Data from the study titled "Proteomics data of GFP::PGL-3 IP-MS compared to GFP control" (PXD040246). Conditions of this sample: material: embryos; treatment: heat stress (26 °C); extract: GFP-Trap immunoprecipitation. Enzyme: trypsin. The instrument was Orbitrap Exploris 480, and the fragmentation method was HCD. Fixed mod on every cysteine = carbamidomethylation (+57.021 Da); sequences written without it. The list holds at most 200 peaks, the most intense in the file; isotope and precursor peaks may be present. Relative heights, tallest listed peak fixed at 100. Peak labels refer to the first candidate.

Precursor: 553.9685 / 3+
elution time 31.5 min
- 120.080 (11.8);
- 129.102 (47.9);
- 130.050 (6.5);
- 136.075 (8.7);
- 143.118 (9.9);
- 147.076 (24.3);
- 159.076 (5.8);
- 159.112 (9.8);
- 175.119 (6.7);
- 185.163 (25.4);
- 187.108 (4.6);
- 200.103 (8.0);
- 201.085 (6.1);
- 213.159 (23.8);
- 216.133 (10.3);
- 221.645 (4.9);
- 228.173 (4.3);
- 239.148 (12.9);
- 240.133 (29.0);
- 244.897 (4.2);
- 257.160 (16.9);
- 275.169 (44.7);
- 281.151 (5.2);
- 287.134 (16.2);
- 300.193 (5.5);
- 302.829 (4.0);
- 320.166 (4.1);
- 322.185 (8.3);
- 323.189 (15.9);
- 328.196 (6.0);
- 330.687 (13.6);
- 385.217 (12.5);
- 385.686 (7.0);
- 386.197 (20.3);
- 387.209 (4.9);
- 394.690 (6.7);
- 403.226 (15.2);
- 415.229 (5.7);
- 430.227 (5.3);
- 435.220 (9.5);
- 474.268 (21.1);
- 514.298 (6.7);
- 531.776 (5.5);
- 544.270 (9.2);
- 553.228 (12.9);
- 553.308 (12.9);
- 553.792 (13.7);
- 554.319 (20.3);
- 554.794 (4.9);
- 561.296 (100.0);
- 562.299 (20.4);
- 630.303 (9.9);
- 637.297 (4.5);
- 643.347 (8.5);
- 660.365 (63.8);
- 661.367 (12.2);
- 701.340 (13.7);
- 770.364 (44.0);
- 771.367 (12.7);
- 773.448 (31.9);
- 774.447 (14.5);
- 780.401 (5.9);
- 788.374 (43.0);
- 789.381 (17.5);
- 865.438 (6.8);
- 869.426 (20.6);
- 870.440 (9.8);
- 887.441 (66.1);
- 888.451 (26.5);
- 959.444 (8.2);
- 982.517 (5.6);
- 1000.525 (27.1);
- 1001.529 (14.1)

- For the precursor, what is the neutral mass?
  Take the m/z, subtract 1.00728, multiply what remains by 3, and you get 1658.884 Da.

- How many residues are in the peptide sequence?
  The peptide has 16 residues.

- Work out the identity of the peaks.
  147.08 y1
275.17 y2
403.23 y3
474.27 y4
561.30 y5
281.15 y5(2+)
660.37 y6
330.69 y6(2+)
773.45 y7
216.13 b2
430.23 b4
630.30 b6
701.34 b7
788.37 b8
394.69 b8(2+)
887.44 b9
1000.53 b10
130.05 y1-NH3
257.16 y2-H2O
385.22 y3-H2O
386.20 y3-NH3
544.27 y5-NH3
770.36 b8-H2O
385.69 b8-H2O(2+)
869.43 b9-H2O
435.22 b9-H2O(2+)
982.52 b10-H2O
159.08 internal-AS
159.11 internal-SV-CO
185.16 internal-VL-CO
187.11 internal-SV
200.10 internal-AQ
201.09 internal-EA
213.16 internal-VL
287.13 internal-SAQ
328.20 internal-AQK
415.23 internal-SAQK
562.30 y5 13C
661.37 y6 13C
771.37 b8-H2O 13C
774.45 y7 13C
789.38 b8 13C
888.45 b9 13C
1001.53 b10 13C

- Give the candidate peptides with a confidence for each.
  #1 SKVDEAASVLVSAQKQ - 99%